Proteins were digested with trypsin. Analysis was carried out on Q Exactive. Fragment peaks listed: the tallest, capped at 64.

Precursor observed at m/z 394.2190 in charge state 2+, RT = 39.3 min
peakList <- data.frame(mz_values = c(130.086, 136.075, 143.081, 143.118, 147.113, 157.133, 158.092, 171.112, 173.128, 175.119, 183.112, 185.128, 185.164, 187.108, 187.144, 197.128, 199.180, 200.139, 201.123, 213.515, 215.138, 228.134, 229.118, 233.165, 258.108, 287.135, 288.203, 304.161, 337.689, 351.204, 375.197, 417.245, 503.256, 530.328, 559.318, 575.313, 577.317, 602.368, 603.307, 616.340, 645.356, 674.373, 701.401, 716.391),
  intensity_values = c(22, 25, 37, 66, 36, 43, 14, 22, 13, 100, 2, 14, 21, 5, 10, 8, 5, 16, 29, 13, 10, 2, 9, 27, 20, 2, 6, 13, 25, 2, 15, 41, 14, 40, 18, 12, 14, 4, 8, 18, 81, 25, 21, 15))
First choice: AAN(deam)LIER (confidence 0.70); else AALDELR (confidence 0.25)
The fragments do not clearly separate these candidates.
Measured neutral mass: 786.423 Da
Fragment annotation, taking the likeliest candidate:
143.081 b2
158.092 y1-NH3
175.119 y1
258.108 b3
287.135 y2-NH3
304.161 y2
417.245 y3
530.328 y4
645.356 y5
716.391 y6